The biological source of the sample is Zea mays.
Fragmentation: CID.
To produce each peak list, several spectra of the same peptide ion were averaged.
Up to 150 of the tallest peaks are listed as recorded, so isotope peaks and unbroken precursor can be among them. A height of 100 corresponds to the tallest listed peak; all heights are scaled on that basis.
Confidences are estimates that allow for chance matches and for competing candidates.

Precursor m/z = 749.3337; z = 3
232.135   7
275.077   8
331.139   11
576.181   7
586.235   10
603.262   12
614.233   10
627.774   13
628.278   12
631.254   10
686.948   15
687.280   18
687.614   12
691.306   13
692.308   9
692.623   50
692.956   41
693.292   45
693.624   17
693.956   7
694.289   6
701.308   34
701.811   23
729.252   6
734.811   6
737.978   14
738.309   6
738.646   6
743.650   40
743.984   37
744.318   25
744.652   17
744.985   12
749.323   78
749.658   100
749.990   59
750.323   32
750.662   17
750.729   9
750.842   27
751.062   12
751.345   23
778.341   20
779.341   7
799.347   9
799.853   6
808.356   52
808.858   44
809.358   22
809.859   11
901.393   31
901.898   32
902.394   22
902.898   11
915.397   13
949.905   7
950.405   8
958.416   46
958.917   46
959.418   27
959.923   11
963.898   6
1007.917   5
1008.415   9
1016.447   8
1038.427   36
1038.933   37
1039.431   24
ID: GLC[Carbamidomethyl]NWDVFTHTHSGGVMDGR, probability 99%
Chemical formula: C95H140N30O30S2 | Calculated mass: 2244.9793 Da | Bonds covered: 11 of 19 | Residues whose order the peaks leave open: G1-L2, D6-V7, T9-H10, G14-D18, G19-R20
Peaks accounted for: 749.658 is precursor+++ isotope, 749.323 is precursor+++, 749.990 is precursor+++ 2nd isotope, 808.356 is y15++, 692.623 is y18+++, 958.917 is y17++ isotope, 958.416 is y17++, 693.292 is y18+++ 2nd isotope, 808.858 is y15++ isotope, 692.956 is y18+++ isotope, 743.650 is precursor-NH3+++, 1038.933 is y18++ isotope, 743.984 is precursor-NH3+++ isotope, 1038.427 is y18++, 701.308 is y13++, 750.323 is precursor+++ 3rd isotope, 901.898 is y16++ isotope, 901.393 is y16++, 959.418 is y17++ 2nd isotope, 744.318 is precursor-NH3+++ 2nd isotope, 1039.431 is y18++ 2nd isotope, 701.811 is y13++ isotope, 809.358 is y15++ 2nd isotope, 902.394 is y16++ 2nd isotope, 778.341 is y8, 693.624 is y18+++ 3rd isotope, 744.652 is precursor-NH3+++ 3rd isotope, 627.774 is y12++, 915.397 is y9, 691.306 is y7, 603.262 is a5, 628.278 is y12++ isotope, 809.859 is y15++ 3rd isotope, 902.898 is y16++ 3rd isotope, 959.923 is y17++ 3rd isotope, 331.139 is b3, 631.254 is b5, 614.233 is b5-NH3, 799.347 is y15-H2O++, 692.308 is y7 isotope, 1008.415 is b18++ isotope, 950.405 is y17-NH3++ isotope, 1016.447 is y10, 275.077 is C[Carbamidomethyl]N internal, 232.135 is y2, 779.341 is y8 isotope, 949.905 is y17-NH3++, 576.181 is C[Carbamidomethyl]NWD internal, 734.811 is b12++, 729.252 is b6-NH3, 799.853 is y15-H2O++ isotope, 1007.917 is b18++